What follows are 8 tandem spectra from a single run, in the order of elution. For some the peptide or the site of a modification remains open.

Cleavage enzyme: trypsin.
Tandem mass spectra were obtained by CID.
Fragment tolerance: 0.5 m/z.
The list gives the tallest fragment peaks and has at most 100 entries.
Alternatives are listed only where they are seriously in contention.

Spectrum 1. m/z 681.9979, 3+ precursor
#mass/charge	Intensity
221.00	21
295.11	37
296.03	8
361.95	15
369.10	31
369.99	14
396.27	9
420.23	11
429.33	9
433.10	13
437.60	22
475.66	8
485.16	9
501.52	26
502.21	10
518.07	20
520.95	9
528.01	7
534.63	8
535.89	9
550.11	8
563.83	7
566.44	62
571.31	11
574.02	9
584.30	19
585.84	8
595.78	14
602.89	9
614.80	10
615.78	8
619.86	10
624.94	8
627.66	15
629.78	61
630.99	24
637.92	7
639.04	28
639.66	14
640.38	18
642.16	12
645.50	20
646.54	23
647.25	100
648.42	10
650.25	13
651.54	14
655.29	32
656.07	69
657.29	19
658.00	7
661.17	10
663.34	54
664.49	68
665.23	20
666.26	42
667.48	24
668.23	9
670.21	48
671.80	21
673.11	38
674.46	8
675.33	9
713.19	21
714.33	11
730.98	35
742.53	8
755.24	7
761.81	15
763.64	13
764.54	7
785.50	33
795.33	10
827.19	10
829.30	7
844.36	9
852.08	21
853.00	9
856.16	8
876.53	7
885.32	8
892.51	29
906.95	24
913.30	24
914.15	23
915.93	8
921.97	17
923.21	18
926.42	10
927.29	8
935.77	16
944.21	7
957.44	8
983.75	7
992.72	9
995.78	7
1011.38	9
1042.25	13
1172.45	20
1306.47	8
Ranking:
1. (+57.02)-RQLEEAEEEAQRANASR	likely, 65%
Peak assignments:
- y10^2, 566.44
- y12^2, 666.26
- y13^2, 730.98
- b7, 913.30
- y8^2, 437.60
- b5, 713.19
- y15^2, 852.08
- y5, 518.07
- b4, 584.30
- b16^2, 935.77
- b5 13C, 714.33
- y9^2, 502.21
- y14^2, 795.33
- y6, 674.46
- y16^2, 915.93

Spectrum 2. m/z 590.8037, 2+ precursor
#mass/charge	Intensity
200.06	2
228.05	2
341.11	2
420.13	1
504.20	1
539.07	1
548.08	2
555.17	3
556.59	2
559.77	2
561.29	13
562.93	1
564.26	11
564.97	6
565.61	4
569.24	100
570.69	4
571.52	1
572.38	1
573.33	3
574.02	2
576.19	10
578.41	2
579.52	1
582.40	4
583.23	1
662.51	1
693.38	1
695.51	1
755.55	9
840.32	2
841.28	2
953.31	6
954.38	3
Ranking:
1. (+57.02)-AVIFC(+57.02)LSADK	long shot, 35%
Peak assignments:
- y8, 953.31
- y8 13C, 954.38
- b2, 228.05
- y7, 840.32
- a2, 200.06
- y7 13C, 841.28

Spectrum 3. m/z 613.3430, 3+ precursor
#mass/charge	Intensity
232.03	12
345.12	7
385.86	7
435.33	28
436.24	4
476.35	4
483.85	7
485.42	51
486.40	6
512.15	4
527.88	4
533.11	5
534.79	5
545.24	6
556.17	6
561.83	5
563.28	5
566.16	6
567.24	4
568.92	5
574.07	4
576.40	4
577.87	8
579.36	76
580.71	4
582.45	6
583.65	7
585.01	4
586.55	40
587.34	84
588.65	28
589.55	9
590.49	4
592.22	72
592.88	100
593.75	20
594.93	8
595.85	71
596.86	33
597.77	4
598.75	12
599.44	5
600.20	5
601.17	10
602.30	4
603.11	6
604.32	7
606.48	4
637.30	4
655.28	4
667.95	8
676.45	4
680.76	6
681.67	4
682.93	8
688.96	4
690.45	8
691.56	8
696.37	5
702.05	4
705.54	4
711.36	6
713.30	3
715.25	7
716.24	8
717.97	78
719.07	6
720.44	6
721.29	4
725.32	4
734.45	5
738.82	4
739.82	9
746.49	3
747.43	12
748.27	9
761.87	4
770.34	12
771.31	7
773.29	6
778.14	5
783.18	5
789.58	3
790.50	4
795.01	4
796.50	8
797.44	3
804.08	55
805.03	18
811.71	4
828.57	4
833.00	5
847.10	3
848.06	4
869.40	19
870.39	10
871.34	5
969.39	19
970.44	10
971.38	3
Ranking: unknown

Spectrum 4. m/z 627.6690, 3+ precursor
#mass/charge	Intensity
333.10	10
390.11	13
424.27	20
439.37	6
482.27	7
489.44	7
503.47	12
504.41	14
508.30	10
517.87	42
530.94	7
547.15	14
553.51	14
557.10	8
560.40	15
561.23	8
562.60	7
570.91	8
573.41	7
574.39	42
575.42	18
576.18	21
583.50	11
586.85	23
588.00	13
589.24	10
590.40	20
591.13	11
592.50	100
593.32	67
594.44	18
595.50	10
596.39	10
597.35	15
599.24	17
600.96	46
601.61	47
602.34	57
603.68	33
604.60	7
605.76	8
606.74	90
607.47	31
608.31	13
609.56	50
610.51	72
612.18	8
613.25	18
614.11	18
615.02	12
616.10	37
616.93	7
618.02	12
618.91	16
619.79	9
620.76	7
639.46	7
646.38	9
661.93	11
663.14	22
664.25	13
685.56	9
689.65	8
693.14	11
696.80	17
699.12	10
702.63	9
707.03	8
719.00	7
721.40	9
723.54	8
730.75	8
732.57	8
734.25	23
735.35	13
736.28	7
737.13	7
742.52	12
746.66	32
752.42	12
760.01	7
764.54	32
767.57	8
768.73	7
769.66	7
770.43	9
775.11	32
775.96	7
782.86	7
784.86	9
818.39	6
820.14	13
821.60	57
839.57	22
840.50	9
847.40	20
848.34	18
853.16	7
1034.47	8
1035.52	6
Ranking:
1. VSHALAEGLGVIAC(+57.02)IGE(+57.02)K	toss-up, 60%
2. VSHALAEGLGVIAC(+57.02)IGEK(+57.02)	long shot, 15%
Peak assignments (first sequence):
- b13^2, 609.56
- b13-H2O^2, 600.96
- b11^2, 517.87
- b12^2, 574.39
- b15^2, 746.66
- b16^2, 775.11
- y6, 734.25
- y5, 663.14
- y7, 847.40
- y3, 390.11
- y6 13C, 735.35
- b5, 508.30
- y2, 333.10
- b11, 1034.47
- b11 13C, 1035.52

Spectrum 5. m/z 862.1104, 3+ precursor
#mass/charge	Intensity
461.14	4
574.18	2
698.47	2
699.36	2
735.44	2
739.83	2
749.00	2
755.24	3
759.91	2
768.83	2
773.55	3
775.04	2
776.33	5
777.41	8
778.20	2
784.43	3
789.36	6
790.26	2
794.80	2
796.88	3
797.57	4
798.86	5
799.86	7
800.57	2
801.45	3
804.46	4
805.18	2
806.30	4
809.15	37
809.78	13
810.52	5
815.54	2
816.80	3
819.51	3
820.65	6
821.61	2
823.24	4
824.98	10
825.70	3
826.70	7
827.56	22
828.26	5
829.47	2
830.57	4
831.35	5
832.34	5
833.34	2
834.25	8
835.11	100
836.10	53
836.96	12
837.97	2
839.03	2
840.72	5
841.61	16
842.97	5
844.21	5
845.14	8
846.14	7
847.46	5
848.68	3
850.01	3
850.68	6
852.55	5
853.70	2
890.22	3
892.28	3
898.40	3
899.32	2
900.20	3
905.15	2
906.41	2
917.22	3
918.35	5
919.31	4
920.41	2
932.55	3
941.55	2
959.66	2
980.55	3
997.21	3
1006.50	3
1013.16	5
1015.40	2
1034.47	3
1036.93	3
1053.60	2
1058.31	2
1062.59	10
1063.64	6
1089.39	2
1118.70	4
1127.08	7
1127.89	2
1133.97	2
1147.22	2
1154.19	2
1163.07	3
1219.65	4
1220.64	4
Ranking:
1. (+57.02)-AYFLDGSLLKETGTLESQLEANK	toss-up, 60%
Peak assignments:
- b19^2, 1062.59
- b15-H2O^2, 824.98
- b14^2, 777.41
- b15^2, 834.25
- y7, 789.36
- y8, 918.35
- y4, 461.14
- y7 13C, 790.26

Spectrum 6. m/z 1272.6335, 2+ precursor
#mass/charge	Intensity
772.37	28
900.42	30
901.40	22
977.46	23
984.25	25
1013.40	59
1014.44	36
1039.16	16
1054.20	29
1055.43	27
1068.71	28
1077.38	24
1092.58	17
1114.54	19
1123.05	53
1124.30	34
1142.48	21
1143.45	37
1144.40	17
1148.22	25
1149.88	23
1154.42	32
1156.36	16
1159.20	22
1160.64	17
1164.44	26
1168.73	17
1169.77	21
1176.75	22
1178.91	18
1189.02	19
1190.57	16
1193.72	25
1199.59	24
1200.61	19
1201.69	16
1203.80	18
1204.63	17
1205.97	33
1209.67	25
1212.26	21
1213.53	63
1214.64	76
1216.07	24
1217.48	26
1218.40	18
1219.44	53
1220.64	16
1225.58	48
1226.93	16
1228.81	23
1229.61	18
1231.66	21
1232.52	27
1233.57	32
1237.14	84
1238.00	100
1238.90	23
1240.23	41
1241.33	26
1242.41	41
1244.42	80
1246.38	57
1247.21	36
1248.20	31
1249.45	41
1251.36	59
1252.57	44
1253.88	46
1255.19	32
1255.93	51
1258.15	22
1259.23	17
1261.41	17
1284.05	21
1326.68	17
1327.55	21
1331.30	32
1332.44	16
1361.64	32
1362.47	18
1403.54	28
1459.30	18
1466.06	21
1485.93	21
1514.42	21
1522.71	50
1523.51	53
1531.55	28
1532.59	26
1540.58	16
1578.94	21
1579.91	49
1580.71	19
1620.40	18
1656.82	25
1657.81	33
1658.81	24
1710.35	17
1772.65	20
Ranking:
1. (+57.02)-LEGDSTDLSDQIAELQAQIAELK	long shot, 25%
2. LE(+57.02)GDSTDLSDQIAELQAQIAELK	long shot, 5%
Peak assignments (first sequence):
- y11, 1213.53
- y9, 1013.40
- y21^2, 1123.05
- y9 13C, 1014.44
- y8, 900.42
- y7, 772.37
- b14, 1531.55
- b14 13C, 1532.59
- y15, 1656.82
- y8 13C, 901.40
- y10, 1142.48
- b16, 1772.65
- y12, 1326.68

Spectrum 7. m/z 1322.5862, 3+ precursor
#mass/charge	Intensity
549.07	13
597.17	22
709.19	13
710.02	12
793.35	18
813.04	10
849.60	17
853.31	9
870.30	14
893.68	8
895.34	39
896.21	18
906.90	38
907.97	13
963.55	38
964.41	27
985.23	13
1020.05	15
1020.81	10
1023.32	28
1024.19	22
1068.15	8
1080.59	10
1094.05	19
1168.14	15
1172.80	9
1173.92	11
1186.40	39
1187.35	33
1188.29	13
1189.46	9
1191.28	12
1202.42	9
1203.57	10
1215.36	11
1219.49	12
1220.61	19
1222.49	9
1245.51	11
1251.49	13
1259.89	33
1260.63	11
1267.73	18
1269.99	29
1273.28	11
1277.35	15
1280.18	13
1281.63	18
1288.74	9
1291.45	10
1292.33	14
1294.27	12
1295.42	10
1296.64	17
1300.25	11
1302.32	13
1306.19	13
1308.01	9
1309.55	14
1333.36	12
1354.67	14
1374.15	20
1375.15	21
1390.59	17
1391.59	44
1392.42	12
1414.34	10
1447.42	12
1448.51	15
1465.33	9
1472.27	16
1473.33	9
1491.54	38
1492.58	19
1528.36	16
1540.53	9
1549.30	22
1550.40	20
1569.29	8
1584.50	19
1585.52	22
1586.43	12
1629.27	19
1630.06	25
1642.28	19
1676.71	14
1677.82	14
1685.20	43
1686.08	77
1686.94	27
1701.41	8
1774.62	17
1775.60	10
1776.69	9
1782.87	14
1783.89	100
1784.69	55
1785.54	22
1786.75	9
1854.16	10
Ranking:
1. ATEVPVSWDSFNN(+0.98)GDC(+57.02)FILDLGNNIYQWC(+57.02)GSGSNK	likely, 80%
2. ATEVPVSWDSFN(+0.98)NGDC(+57.02)FILDLGNNIYQWC(+57.02)GSGSNK	long shot, 5%
Peak assignments (first sequence):
- y29^2, 1685.20
- y10, 1186.40
- y8, 895.34
- y26^2, 1491.54
- y16^2, 906.90
- y17^2, 963.55
- y10 13C, 1187.35
- y22^2, 1259.89
- y9, 1023.32
- y9 13C, 1024.19
- y14 13C, 1585.52
- b6, 597.17
- y24^2, 1374.15
- b28^2, 1629.27
- y14, 1584.50
- y8 13C, 896.21
- b25^2, 1390.59
- b26^2, 1472.27
- b13, 1448.51
- y18^2, 1020.05
- b8, 870.30
- b9, 985.23
- y7, 709.19
- y6, 549.07
- b11, 1219.49

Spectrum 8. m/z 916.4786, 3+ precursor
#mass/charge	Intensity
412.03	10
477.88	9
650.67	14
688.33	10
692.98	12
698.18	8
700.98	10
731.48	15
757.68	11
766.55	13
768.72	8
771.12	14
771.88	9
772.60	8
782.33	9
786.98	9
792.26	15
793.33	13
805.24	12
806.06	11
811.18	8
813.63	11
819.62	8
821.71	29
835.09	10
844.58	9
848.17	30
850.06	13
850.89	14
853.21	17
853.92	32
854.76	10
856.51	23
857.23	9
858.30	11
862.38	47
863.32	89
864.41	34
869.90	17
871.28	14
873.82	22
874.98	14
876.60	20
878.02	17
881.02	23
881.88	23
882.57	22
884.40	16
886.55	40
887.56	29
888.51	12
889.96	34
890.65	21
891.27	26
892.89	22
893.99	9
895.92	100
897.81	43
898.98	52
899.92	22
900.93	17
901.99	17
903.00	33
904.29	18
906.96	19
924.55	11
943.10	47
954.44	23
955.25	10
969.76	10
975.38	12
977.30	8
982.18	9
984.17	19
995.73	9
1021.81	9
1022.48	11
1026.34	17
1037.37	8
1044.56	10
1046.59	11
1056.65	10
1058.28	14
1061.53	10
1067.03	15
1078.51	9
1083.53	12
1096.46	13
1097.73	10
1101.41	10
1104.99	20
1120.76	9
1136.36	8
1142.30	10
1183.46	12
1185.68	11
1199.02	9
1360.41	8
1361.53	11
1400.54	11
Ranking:
1. AQIVFEDLNQELLEELPILYNSR at M+1	long shot, 30%
2. AQIVFEDLNQELLEELPILYN(+0.98)SR	long shot, 10%
Peak assignments (first sequence):
- b16^2, 943.10
- y7, 862.38
- b15^2, 886.55
- y8, 975.38
- b13^2, 757.68
- b6, 688.33
- b12^2, 700.98